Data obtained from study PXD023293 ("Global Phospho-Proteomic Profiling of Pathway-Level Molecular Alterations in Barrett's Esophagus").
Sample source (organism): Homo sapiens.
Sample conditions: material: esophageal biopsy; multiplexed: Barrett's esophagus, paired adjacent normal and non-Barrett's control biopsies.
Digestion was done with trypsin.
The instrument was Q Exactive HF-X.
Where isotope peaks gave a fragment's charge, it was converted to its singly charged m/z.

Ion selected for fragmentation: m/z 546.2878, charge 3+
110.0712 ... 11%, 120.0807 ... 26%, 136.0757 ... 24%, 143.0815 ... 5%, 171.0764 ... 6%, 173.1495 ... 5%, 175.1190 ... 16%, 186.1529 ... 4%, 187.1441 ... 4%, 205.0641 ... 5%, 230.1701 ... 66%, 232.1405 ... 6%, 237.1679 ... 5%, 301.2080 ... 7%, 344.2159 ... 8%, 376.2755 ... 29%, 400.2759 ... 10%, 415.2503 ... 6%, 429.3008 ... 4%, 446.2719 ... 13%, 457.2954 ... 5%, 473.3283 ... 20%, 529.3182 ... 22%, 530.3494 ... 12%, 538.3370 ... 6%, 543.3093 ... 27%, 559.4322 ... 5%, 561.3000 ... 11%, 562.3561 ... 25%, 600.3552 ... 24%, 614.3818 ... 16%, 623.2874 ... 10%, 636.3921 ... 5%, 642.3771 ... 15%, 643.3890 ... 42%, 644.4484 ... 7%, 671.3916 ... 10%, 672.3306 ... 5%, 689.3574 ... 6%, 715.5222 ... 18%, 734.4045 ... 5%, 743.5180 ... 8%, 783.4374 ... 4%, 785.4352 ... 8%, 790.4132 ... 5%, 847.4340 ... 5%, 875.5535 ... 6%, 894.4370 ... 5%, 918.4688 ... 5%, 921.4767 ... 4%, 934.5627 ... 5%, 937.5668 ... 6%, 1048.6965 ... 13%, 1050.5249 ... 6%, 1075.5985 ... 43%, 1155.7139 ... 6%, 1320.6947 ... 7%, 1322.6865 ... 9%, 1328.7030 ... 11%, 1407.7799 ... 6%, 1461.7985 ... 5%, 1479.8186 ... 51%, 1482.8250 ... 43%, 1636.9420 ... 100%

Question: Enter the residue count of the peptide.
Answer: Its length is 13 residues.

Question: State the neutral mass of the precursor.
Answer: From (m/z − 1.00728) × 3 we get 1635.842 Da.

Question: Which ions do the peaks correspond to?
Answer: 136.0757 imm. Y; 175.1190 y1; 230.1701 cleaved tag; 232.1405 y2; 301.2080 b1; 400.2759 b2; 446.2719 y4; 529.3182 b3; 561.3000 y5; 600.3552 b4; 671.3916 b5; 672.3306 y6-17; 689.3574 y6; 785.4352 b6

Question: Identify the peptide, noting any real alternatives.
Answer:
#1 (+229.16)-AVEAANYQDTIGR: 99%

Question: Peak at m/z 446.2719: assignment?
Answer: m/z 446.2719 corresponds to y4, i.e. the last 4 residues (TIGR), charge 1+.